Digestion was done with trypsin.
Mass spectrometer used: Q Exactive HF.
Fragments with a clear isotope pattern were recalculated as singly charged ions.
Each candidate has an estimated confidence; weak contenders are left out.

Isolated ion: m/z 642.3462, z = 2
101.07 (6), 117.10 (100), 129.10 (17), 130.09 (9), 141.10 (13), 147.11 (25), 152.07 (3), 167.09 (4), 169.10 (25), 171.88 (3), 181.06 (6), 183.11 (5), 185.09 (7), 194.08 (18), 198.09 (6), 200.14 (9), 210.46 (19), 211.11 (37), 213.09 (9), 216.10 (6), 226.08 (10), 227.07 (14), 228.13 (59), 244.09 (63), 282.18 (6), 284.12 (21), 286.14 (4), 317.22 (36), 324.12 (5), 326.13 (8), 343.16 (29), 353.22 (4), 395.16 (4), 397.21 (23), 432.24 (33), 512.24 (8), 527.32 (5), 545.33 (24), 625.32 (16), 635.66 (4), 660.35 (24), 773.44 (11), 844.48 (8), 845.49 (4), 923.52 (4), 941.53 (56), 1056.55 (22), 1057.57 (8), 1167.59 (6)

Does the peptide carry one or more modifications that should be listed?
Yes, it is modified: deamidation on N9.

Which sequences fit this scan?
VQDPAIDLN[+0.9840]GIK
How sure: 99%

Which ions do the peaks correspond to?
ion	m/z
immonium Q	101.07
y1-H2O	129.10
y1-NH3	130.09
int. PA-CO	141.10
y1	147.11
int. PA	169.10
int. DP-CO	185.09
a2	200.14
b2-NH3	211.11
int. DP	213.09
int. QD-CO	216.10
b2	228.13
int. QD	244.09
int. PAI	282.18
int. DPA	284.12
int. LN[+0.9840]G	286.14
y3	317.22
b3-NH3	326.13
b3	343.16
int. DPAI	397.21
y4	432.24
y5	545.33
int. PAIDLN[+0.9840]	625.32
y6	660.35
y7	773.44
y8	844.48
y9-H2O	923.52
y9	941.53
y10	1056.55
y11-NH3	1167.59

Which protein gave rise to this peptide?
DUF5666 domain-containing protein (H16_A0496, Q0KEC5), residues 160 to 171.

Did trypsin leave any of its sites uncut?
Missed cleavages: none.

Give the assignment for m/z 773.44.
Ion: y7. m/z: 773.44. Corresponds to the last 7 residues (IDLNGIK), charge 1+.